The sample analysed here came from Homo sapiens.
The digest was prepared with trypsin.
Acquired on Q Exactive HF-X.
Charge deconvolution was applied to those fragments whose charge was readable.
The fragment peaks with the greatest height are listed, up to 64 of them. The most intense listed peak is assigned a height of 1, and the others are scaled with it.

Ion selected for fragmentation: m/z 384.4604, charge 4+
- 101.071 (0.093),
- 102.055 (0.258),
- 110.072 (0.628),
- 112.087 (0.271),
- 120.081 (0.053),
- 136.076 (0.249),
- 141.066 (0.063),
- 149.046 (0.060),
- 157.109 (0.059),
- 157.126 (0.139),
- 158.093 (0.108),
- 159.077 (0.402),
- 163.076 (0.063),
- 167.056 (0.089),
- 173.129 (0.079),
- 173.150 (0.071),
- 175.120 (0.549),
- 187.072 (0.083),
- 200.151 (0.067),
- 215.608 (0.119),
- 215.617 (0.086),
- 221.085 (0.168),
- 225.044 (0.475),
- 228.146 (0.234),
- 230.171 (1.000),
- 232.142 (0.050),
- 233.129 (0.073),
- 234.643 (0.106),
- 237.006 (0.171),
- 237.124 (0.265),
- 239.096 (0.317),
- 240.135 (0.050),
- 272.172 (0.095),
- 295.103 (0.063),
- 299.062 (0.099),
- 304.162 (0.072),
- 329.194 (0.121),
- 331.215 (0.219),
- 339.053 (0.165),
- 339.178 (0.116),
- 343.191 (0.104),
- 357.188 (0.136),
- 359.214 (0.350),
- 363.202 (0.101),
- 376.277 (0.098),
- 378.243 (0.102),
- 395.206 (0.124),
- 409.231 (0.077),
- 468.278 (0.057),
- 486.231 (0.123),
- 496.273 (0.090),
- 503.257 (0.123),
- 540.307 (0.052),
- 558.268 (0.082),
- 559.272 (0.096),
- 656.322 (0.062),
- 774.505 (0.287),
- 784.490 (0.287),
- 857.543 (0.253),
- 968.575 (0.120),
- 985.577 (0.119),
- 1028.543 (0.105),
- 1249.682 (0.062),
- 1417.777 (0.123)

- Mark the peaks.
  y1 +R at 175.12, y2 +E at 304.16, y3++ +K[TMT6plex] at 331.22, y4 +L at 774.51, b2 +RA at 228.15, b3 +E at 357.19, b4 +E at 486.23, y1-H2O at 157.11, y1-NH3 at 158.09, y5-CH4SO at 857.54, b3-H2O at 339.18, a2 at 200.15, a3 at 329.19, imm Q at 101.07, imm E at 102.06, imm R-NH3 at 112.09, intact tag at 230.17

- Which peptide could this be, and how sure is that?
  - RAEEQM[Oxidation]LK[TMT6plex]ER 99%